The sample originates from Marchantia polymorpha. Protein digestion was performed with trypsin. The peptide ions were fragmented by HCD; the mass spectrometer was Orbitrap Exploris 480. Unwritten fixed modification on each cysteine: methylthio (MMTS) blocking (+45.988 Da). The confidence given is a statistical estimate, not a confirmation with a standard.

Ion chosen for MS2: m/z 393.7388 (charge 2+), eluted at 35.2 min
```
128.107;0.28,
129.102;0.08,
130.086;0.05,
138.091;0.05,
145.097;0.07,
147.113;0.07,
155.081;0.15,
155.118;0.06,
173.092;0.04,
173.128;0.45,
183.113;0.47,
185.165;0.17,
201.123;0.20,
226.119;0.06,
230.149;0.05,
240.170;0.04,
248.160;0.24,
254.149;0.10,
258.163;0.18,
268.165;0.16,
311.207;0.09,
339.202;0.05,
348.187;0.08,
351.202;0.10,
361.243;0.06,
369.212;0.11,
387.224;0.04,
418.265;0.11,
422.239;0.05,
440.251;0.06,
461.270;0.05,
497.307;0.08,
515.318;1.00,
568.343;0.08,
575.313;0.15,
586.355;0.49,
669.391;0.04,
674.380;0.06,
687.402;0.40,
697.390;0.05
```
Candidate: VTAPGLTK 99%
Precursor error: -2.1 ppm | Measured neutral mass: 785.463 Da | Order taken from the database: none
Fragment matches:
y1-H2O+	129.102
y1-NH3+	130.086
int. TA-CO	145.097
y1+	147.113
int. PG	155.081
int. TA	173.092
a2+	173.128
b2-H2O+	183.113
b2+	201.123
int. APG	226.119
y2-H2O+	230.149
y2+	248.160
b3-H2O+	254.149
y5++	258.163
int. PGL	268.165
int. APGL	339.202
b4-H2O+	351.202
y3+	361.243
b4+	369.212
y4+	418.265
y5-H2O+	497.307
y5+	515.318
y6-H2O+	568.343
y6+	586.355
y7-H2O+	669.391
y7+	687.402